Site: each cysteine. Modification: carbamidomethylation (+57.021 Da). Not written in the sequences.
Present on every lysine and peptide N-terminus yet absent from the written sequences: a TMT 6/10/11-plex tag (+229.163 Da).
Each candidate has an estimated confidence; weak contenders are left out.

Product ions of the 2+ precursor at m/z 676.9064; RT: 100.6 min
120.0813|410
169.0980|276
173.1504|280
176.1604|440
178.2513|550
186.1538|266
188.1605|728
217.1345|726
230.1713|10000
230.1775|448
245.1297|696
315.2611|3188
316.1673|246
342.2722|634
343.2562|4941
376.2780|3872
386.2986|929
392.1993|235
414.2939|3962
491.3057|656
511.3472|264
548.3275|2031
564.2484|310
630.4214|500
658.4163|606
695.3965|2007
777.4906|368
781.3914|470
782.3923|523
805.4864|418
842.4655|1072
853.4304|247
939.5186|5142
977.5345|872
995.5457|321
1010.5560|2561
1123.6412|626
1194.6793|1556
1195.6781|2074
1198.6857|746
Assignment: IAPFFGDK
Estimated confidence: 0.99
PTMs: only the fixed ones; Intensity explained: 82%; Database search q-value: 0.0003; Protein match: tryptophan synthase (Dhaf_0861, B8FX38); Residues: 276-283; Observed mass: 1351.798 Da; Cleavage: one end was not made by the enzyme; Order not shown by the fragments: none
Ions assigned:
120.0813|410 imm. F
169.0980|276 internal AP
173.1504|280 ?
176.1604|440 ?
178.2513|550 ?
186.1538|266 ?
188.1605|728 ?
217.1345|726 internal PF-28
230.1713|10000 tag ion
230.1775|448 ?
245.1297|696 internal PF
315.2611|3188 a1
316.1673|246 internal APF
342.2722|634 ?
343.2562|4941 b1
376.2780|3872 y1
386.2986|929 a2
392.1993|235 internal PFF
414.2939|3962 b2
491.3057|656 y2
511.3472|264 b3
548.3275|2031 y3
564.2484|310 internal PFFGD
630.4214|500 a4
658.4163|606 b4
695.3965|2007 y4
777.4906|368 a5
781.3914|470 ?
782.3923|523 ?
805.4864|418 b5
842.4655|1072 y5
853.4304|247 ?
939.5186|5142 y6
977.5345|872 b7
995.5457|321 ?
1010.5560|2561 y7
1123.6412|626 ?
1194.6793|1556 ?
1195.6781|2074 ?
1198.6857|746 ?

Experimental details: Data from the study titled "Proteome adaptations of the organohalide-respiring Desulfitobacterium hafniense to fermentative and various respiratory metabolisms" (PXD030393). Material from Desulfitobacterium hafniense DCB-2 was analysed. Conditions of this sample: strain: DCB-2; material: cells; extract: OFF-Gel peptide fraction; fraction: 07. Protease for the digest: trypsin. Setup: Orbitrap Fusion Lumos, HCD.